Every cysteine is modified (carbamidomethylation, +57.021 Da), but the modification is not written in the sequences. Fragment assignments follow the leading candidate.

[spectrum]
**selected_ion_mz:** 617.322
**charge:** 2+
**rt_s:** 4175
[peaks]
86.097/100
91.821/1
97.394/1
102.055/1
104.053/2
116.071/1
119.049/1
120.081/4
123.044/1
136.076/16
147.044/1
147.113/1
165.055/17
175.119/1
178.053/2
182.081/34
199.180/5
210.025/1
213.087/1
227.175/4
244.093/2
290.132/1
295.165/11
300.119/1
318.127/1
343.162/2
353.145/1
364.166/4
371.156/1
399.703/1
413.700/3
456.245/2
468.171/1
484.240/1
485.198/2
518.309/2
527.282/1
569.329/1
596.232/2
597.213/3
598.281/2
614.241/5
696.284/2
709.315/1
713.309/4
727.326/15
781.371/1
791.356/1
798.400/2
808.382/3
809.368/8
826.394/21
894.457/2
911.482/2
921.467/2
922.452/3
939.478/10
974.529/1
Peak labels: imm(L/I) at 86.10, imm(E) at 102.06, imm(Y) at 136.08, y1+ at 182.08, LI-CO internal at 199.18, PD internal at 213.09, LI internal at 227.18, NE internal at 244.09, y2+ at 295.17, PDS internal at 300.12, NEV internal at 343.16, PDSA internal at 371.16, a5+ at 456.25, b5+ at 484.24, PDSAN internal at 485.20, b6+ at 598.28, PDSANE internal at 614.24, b7-H2O+ at 709.32, b7+ at 727.33, a8+ at 798.40, b8-H2O+ at 808.38, b8-NH3+ at 809.37, b8+ at 826.39, a9+ at 911.48, b9-H2O+ at 921.47, b9-NH3+ at 922.45, b9+ at 939.48
Possible identities:
  LPDSANEVLIY | secure
Mods: none | Elemental formula: C56H88N12O19 | Theoretical neutral mass: 1232.6289 Da | Share of listed intensity explained: 79% | Bond coverage: 6 of 10 | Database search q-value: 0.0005 | Protein's organism: Porites lobata | Neutral mass: 1232.629 Da

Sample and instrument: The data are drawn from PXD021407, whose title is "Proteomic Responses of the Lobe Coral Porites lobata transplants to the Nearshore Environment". Sample from Porites lobata. Reciprocal transplant experiment with lobe coral colonies from a polluted nearshore site and a less polluted offshore site, testing whether the populations are locally adapted. Fragments of three colonies per population were back- or cross-transplanted for 30 days (4 origin-by-site treatments) and the coral host proteome was compared. Coral host S9 fraction in 6 M urea, centrifuged to remove zooxanthellae; reduced, alkylated, trypsin-digested; nanoLC C18 (5-35% acetonitrile, 90 min) on Q Exactive, top-20 DDA, triplicate injections, QC every 5th injection. Sample conditions: material: coral fragment; extract: host S9 post-mitochondrial protein fraction, tryptic digest. Peptides were generated by digestion with trypsin. Instrument: Q Exactive, HCD.